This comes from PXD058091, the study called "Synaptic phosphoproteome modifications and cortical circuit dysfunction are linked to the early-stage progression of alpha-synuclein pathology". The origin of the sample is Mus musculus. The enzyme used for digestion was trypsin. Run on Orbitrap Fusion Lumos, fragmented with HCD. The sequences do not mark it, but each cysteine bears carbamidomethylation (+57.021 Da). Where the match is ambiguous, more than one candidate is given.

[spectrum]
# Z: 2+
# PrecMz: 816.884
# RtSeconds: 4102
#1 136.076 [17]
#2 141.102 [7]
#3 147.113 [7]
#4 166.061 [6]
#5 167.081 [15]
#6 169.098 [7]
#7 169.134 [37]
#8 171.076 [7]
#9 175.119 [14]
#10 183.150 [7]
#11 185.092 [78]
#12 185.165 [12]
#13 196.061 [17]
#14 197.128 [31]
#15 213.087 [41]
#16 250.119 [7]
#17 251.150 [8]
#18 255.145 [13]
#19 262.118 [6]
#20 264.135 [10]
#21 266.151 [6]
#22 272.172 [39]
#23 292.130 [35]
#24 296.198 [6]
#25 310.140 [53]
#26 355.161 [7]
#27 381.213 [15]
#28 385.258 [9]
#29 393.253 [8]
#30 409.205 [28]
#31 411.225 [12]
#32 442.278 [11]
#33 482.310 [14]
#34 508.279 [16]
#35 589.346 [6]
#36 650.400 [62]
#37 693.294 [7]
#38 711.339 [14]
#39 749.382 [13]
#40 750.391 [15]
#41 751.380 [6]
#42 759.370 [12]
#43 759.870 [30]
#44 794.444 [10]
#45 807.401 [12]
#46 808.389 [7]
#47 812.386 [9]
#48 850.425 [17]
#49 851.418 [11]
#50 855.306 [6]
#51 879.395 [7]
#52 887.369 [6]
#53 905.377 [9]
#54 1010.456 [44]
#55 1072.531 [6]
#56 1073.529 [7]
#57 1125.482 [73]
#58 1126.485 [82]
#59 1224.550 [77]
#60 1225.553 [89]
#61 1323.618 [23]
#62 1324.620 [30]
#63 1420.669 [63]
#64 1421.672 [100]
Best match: DPPVVDCTCFGLPR
Estimated probability: 99%
Modified residues: only the fixed ones | Calculated mass: 1631.7436 Da | Matched intensity: 74% | Bonds covered: 13 of 13 | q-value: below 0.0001 | Order not fixed by the main ion series: none
Ion assignments: y1 +R = 175.119, y2 +P = 272.172, y3 +L = 385.258, y4 +G = 442.278, y5 +F = 589.346, y6 +C = 749.382, y7 +T = 850.425, y8 +C = 1010.456, y9 +D = 1125.482, y10 +V = 1224.550, y11 +V = 1323.618, y12 +P = 1420.669, y13^2+ +P = 759.370, b2 +DP = 213.087, b3 +P = 310.140, b4 +V = 409.205, b5 +V = 508.279, y2-NH3 = 255.145, b3-H2O = 292.130, a2 = 185.092, a4 = 381.213, internal PV-CO = 169.134, internal PV = 197.128, internal PVV = 296.198, internal PPVV = 393.253, internal PVVD = 411.225, y9 isotope = 1126.485, y10 isotope = 1225.553, y11 isotope = 1324.620, y12 isotope = 1421.672